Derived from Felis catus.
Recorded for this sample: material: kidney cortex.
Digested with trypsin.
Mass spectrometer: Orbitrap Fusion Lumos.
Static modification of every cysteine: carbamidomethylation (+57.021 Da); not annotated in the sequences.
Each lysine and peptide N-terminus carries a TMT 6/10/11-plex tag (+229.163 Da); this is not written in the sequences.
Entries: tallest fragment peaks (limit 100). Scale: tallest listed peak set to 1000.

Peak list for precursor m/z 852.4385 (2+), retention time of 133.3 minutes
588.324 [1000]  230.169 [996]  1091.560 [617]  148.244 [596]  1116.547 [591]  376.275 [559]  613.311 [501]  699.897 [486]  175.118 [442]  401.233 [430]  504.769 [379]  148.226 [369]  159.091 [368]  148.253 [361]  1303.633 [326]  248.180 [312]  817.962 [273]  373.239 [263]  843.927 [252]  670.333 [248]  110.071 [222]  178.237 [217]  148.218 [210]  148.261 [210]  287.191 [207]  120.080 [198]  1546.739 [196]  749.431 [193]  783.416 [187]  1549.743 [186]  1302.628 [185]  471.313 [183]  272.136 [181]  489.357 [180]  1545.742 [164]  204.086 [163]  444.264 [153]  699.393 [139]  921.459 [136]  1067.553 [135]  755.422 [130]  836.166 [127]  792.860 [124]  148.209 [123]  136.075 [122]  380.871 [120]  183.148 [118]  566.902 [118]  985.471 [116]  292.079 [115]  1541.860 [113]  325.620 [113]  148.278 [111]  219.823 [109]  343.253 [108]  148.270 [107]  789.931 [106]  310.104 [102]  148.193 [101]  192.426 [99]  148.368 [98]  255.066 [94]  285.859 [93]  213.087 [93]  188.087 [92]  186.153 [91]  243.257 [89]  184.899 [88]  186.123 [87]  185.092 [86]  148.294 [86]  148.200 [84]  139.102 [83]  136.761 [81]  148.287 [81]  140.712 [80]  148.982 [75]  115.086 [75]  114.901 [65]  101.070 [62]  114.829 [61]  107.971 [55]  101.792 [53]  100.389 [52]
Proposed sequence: GNPDGIAFDWINR
ID confidence: 99%
Monoisotopic mass: 1702.8630 Da
Error: -0.3 ppm
Intensity explained: 42%
Backbone bonds with an ion: 8 of 12
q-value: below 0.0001
Protein's organism: Felis catus
What each peak is: 120.080 = immonium F, 159.091 = immonium W, 175.118 = y1, 230.169 = cleaved tag, 272.136 = y2-NH3, 287.191 = b1, 373.239 = a2, 401.233 = b2, 588.324 = y4, 613.311 = b4, 670.333 = b5, 755.422 = a6, 783.416 = b6, 843.927 = precursor-NH3++, 921.459 = y7, 1091.560 = y9, 1116.547 = b9, 1302.628 = b10, 1303.633 = y11